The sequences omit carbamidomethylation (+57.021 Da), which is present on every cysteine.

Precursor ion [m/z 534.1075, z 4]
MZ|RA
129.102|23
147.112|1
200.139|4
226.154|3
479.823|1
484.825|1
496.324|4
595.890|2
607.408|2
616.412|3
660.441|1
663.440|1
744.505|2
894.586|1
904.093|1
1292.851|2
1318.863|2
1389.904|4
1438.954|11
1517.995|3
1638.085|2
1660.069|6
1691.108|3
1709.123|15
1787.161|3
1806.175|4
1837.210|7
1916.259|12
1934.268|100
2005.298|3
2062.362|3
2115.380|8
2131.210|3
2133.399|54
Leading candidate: AKPKAAKPKAAKAKKAAAKKK [99%]
Formula: C97H181N31O22; Matched intensity: 84%; Backbone bonds with an ion: 12 of 20; From protein: Histone H1.5 (H1-5, P16401); Neutral mass: 2132.401 Da
Fragment assignments: 129.102 (y1-H2O+), 147.112 (y1+), 200.139 (b2+), 226.154 (internal-KP), 496.324 (b5+), 595.890 (b12++), 607.408 (y12++), 616.412 (y6+), 744.505 (y7+), 1389.904 (b14+), 1438.954 (y14+), 1517.995 (b15+), 1638.085 (y16+), 1660.069 (b17+), 1709.123 (y17+), 1837.210 (y18+), 1934.268 (y19+), 2062.362 (y20+), 2133.399 (precursor+)

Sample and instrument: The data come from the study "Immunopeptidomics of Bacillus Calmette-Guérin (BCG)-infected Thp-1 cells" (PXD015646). Sample conditions: organism: Homo sapiens infected with Mycobacterium bovis BCG; strain: THP-1; material: macrophage-like cells (PMA-differentiated); treatment: infection with BCG-GFP; extract: HLA class I-bound peptides (W6/32 immunoprecipitation); fraction: pooled odd HPLC fractions. Undigested sample; no protease applied. Data were collected on Orbitrap Fusion Lumos.